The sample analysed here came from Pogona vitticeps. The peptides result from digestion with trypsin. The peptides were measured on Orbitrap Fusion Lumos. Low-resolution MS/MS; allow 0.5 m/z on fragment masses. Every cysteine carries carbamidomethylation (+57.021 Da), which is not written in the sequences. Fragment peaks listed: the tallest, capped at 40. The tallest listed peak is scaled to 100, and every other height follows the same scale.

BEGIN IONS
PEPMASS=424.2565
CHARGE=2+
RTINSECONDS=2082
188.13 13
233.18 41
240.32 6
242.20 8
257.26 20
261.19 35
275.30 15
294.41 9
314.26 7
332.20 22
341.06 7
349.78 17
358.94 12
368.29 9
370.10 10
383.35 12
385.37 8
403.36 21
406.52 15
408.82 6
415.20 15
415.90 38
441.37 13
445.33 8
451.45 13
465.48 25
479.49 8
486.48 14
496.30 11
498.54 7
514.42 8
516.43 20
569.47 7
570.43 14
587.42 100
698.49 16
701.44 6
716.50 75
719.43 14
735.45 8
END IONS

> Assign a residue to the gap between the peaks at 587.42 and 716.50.
The observed gap, 129.08, agrees with the residue mass of glutamate (E), 129.04.

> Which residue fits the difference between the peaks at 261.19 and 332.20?
Here the gap is 71.01, a match for alanine (A) with its residue mass of 71.04.

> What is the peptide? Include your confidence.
{"MEAIKKK": 0.99}

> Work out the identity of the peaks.
275.30 [y2 +KK], 403.36 [y3 +K], 516.43 [y4 +I], 587.42 [y5 +A], 294.41 [y5^2], 716.50 [y6 +E], 358.94 [y6^2], 261.19 [b2 +ME], 332.20 [b3 +A], 445.33 [b4 +I], 701.44 [b6 +KK], 257.26 [y2-H2O], 385.37 [y3-H2O], 569.47 [y5-H2O], 570.43 [y5-NH3], 698.49 [y6-H2O], 314.26 [b3-H2O], 233.18 [a2], 415.20 [p-H2O^2]

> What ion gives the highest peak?
The peak at m/z 587.42 belongs to y5, i.e. the last 5 residues (AIKKK), charge 1+.

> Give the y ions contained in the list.
y2, y3, y4, y5 and y6.